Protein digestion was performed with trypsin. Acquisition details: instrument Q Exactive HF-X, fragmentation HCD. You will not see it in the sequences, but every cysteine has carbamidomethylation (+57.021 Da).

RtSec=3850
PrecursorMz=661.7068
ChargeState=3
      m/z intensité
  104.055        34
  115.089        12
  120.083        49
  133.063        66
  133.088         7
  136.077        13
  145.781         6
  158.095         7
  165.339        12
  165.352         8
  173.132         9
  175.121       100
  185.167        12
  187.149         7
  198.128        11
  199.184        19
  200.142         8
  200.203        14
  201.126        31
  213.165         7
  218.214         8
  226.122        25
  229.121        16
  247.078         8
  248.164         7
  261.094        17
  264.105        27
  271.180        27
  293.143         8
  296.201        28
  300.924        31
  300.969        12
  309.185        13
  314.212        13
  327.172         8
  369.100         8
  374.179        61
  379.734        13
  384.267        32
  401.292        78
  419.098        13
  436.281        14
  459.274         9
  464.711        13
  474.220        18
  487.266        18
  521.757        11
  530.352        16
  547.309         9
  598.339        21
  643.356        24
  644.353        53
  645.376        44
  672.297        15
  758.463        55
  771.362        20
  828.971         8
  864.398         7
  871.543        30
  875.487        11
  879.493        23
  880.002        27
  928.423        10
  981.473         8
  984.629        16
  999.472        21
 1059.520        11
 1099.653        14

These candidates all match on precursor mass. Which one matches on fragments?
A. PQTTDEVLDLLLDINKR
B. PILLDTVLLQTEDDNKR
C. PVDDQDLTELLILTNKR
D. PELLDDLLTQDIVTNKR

PQTTDEVLDLLLDINKR, candidate A. Matching b and y ions: 14 for A, 1 for B, 1 for C and 3 for D.

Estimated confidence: confident
Fragment assignments:
* 175.121 = y(1)+ +R
* 530.352 = y(4)+ +INK
* 645.376 = y(5)+ +D
* 758.463 = y(6)+ +L
* 379.734 = y(6)++
* 871.543 = y(7)+ +L
* 436.281 = y(7)++
* 984.629 = y(8)+ +L
* 1099.653 = y(9)+ +D
* 828.971 = y(14)++
* 879.493 = y(15)++ +T
* 226.122 = b(2)+ +PQ
* 327.172 = b(3)+ +T
* 672.297 = b(6)+ +TDE
* 771.362 = b(7)+ +V
* 999.472 = b(9)+ +LD
* 158.095 = y(1)-NH3+
* 981.473 = b(9)-H2O+
* 198.128 = a(2)+
* 880.002 = y(15)++ M+1